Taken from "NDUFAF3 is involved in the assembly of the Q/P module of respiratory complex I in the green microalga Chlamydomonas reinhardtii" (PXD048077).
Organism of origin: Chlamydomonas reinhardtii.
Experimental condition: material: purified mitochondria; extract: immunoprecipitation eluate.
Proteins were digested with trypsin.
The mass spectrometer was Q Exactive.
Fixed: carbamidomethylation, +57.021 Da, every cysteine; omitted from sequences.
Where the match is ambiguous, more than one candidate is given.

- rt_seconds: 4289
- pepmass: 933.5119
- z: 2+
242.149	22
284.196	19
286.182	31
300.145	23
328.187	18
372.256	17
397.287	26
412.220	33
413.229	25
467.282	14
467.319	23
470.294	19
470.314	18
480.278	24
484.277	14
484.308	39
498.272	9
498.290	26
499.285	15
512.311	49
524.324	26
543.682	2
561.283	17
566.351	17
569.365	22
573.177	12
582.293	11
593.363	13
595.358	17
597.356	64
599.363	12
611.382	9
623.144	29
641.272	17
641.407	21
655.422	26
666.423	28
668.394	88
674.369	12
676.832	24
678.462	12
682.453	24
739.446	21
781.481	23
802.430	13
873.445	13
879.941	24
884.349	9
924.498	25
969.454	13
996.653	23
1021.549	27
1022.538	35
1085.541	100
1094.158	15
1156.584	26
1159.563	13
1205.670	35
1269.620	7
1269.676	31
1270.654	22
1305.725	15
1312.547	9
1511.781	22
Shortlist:
#1 LGLVDVLAPDAAGLM(ox)PAAR - very strong, 99%
Modifications: oxidation on M15 | Chemical formula: C82H140N22O25S | Monoisotopic mass: 1865.0081 Da | Bond coverage: 9 of 18 | Species: Chlamydomonas reinhardtii | Observed mass: 1865.009 Da | Residues the ladder does not order: L1-L3, V4-D5, P9-D10, A12-G13, M15-R19
Identified fragments:
561.283: y_5
674.369: y_6
802.430: y_8
873.445: y_9
1085.541: y_11
1156.584: y_12
1269.676: y_13
284.196: b_3
498.290: b_5
597.356: b_6
781.481: b_8
1305.725: b_14
1021.549: y_11-CH4SO
1205.670: y_13-CH4SO
480.278: b_5-H2O
470.294: a_5
569.365: a_6
924.498: precursor-H2O²⁺
242.149: int AGL
328.187: int LVD